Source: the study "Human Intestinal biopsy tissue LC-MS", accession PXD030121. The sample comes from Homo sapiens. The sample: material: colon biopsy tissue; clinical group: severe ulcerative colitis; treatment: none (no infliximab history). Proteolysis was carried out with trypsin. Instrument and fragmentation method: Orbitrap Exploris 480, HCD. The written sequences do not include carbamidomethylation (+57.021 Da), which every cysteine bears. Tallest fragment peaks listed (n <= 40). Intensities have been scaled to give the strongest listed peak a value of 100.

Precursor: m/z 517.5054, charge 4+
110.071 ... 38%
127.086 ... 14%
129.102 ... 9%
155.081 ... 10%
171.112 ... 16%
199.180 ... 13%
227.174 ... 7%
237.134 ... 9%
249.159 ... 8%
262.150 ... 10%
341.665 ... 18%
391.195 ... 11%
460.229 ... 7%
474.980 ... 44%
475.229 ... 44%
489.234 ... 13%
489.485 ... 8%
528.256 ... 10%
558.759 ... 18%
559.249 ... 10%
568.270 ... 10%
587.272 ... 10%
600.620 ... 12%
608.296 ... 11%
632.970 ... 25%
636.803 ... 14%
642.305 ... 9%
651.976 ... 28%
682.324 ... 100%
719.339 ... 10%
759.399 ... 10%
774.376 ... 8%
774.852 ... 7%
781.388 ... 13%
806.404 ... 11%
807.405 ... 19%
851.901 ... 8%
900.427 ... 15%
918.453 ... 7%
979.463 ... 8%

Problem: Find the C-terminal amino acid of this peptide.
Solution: R, arginine.

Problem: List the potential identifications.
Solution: LGPPHQGPPMHHVPGHESR, high, 99%

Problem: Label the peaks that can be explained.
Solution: imm(H) at 110.071; internal GP-CO at 127.086; internal GP at 155.081; b(2) at 171.112; internal HV at 237.134; y(2) at 262.150; y(6)^2 at 341.665; y(3) at 391.195; internal PPHQ at 460.229; y(17)^4 at 474.980; y(17)^4+i at 475.229; y(18)^4 at 489.234; y(18)^4+i at 489.485; y(4) at 528.256; y(15)^3 at 568.270; y(16)^3 at 600.620; y(17)^3 at 632.970; y(11)^2 at 642.305; y(18)^3 at 651.976; y(6) at 682.324; y(13)^2 at 719.339; y(14)-NH3^2 at 774.852; y(7) at 781.388; y(15)^2 at 851.901; y(16)^2 at 900.427; y(8) at 918.453